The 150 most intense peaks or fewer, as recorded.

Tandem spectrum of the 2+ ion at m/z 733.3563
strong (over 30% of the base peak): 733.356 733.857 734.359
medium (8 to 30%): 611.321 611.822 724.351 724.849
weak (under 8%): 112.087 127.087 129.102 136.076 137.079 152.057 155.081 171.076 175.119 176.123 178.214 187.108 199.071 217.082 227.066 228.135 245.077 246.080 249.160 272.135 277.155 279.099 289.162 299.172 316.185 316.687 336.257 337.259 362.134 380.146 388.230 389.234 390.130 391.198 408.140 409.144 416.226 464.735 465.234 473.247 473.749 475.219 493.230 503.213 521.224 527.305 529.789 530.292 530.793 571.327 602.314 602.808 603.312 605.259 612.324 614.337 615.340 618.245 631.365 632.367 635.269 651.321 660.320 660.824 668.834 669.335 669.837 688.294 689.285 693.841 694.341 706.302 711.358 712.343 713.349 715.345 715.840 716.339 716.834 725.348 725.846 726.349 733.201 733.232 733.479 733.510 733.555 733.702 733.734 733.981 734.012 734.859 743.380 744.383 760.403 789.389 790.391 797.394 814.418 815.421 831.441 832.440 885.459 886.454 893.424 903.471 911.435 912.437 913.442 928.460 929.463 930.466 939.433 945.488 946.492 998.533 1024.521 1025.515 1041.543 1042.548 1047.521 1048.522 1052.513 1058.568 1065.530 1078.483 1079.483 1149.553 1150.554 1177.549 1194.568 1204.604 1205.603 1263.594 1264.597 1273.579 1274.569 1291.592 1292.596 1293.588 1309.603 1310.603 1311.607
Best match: EDYLNAESRVNR - very high, 99%
Chemical formula: C60H96N20O23
Theoretical neutral mass: 1464.6957 Da
Precursor mass error: +1.6 ppm
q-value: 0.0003
Protein's organism: Homo sapiens
Order not fixed by the main ion series: S8-R9
Assigned peaks: 175.119 y1 +R | 289.162 y2 +N | 388.230 y3 +V | 631.365 y5 +SR | 760.403 y6 +E | 831.441 y7 +A | 416.226 y7^2+ | 945.488 y8 +N | 473.247 y8^2+ | 1058.568 y9 +L | 529.789 y9^2+ | 611.321 y10^2+ +Y | 668.834 y11^2+ +D | 245.077 b2 +ED | 408.140 b3 +Y | 521.224 b4 +L | 635.269 b5 +N | 706.302 b6 +A | 1078.483 b9 +ESR | 1177.549 b10 +V | 1291.592 b11 +N | 272.135 y2-NH3 | 527.305 y4-NH3 | 614.337 y5-NH3 | 743.380 y6-NH3 | 814.418 y7-NH3 | 928.460 y8-NH3 | 464.735 y8-NH3^2+ | 1041.543 y9-NH3 | 1204.604 y10-NH3 | 602.314 y10-H2O^2+ | 602.808 y10-NH3^2+ | 660.320 y11-NH3^2+ | 227.066 b2-H2O | 390.130 b3-H2O | 503.213 b4-H2O | 618.245 b5-NH3 | 688.294 b6-H2O | 689.285 b6-NH3 | 1273.579 b11-H2O | 1274.569 b11-NH3 | 217.082 a2 | 380.146 a3 | 493.230 a4 | 1149.553 a10 | 1263.594 a11 | 724.351 precursor-H2O^2+ | 724.849 precursor-NH3^2+ | 733.356 precursor^2+ | 228.135 int(LN) | 249.160 int(YL-CO) | 277.155 int(YL) | 279.099 int(DY) | 299.172 int(LNA) | 391.198 int(YLN) | 112.087 imm(R-NH3) | 136.076 imm(Y) | 137.079 imm(Y) isotope | 176.123 y1 isotope | 246.080 b2 isotope | 389.234 y3 isotope | 409.144 b3 isotope | 465.234 y8-NH3^2+ isotope | 473.749 y8^2+ isotope | 530.292 y9^2+ isotope | 530.793 y9^2+ 2nd isotope | 603.312 y10-NH3^2+ isotope | 611.822 y10^2+ isotope | 612.324 y10^2+ 2nd isotope | 615.340 y5-NH3 isotope | 632.367 y5 isotope | 660.824 y11-NH3^2+ isotope | 669.335 y11^2+ isotope | 669.837 y11^2+ 2nd isotope | 725.348 precursor-NH3^2+ isotope | 725.846 precursor-NH3^2+ 2nd isotope | 726.349 precursor-NH3^2+ 3rd isotope | 744.383 y6-NH3 isotope | 815.421 y7-NH3 isotope | 832.440 y7 isotope | 929.463 y8-NH3 isotope | 930.466 y8-NH3 2nd isotope | 946.492 y8 isotope | 1042.548 y9-NH3 isotope | 1079.483 b9 isotope | 1150.554 a10 isotope | 1205.603 y10-NH3 isotope | 1264.597 a11 isotope | 1292.596 b11 isotope

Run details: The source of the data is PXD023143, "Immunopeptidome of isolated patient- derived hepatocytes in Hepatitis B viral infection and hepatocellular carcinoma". This sample is of Homo sapiens origin. Recorded for this sample: extract: HLA-I bound peptides (immunoprecipitation). Prep note: protease digestion skipped. Run on Orbitrap Fusion Lumos, fragmented with HCD.